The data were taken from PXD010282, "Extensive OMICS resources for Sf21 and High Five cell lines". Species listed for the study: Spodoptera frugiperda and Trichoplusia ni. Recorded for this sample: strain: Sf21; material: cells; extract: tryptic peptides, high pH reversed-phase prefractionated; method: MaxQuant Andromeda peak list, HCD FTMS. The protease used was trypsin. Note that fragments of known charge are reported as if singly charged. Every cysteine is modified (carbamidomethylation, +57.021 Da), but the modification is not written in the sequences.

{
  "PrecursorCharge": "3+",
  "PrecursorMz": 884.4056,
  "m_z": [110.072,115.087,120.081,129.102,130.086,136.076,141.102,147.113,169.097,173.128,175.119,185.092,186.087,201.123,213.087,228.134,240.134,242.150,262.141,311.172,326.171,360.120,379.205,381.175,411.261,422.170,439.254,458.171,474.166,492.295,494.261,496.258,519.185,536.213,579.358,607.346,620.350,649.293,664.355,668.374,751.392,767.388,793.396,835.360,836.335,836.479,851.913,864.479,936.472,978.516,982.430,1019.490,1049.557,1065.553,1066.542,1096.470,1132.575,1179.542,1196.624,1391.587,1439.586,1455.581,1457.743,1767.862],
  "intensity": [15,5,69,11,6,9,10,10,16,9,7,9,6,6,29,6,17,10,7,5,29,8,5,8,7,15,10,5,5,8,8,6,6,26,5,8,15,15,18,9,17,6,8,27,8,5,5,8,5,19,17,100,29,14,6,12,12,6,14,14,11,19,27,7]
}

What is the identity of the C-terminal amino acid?
Lysine (K).

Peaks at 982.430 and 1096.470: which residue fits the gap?
Subtraction gives 114.040, which matches the residue mass of asparagine (N) (114.043).

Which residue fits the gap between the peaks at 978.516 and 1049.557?
Gap: 71.041 | Match: alanine (A) | Residue mass: 71.037

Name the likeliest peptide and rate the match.
LQLHQMINAFPDM(ox)NFGEINCDK
Certainty: high, 99%

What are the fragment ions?
110.072 is imm H, 120.081 is imm F, 129.102 is y_1-H2O, 130.086 is y_1-NH3, 147.113 is y_1, 185.092 is int PD-CO, 186.087 is int NA, 213.087 is int PD, 228.134 is int IN, 242.150 is b_2, 262.141 is y_2, 360.120 is int PDM(ox), 422.170 is y_3, 474.166 is int PDM(ox)N, 492.295 is b_4, 519.185 is y_4-NH3, 536.213 is y_4, 620.350 is b_5, 649.293 is y_5, 751.392 is b_6, 835.360 is y_7, 836.479 is a_7, 864.479 is b_7, 978.516 is b_8, 982.430 is y_8, 1049.557 is b_9, 1096.470 is y_9, 1196.624 is b_10, 1391.587 is y_12-CH4SO, 1455.581 is y_12

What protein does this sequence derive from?
DnaJ homolog subfamily C member 10 (LOC118265130, A0A9R0EHG5, Spodoptera frugiperda), residues 348 to 369; the same sequence is also encoded elsewhere (other genes: 1).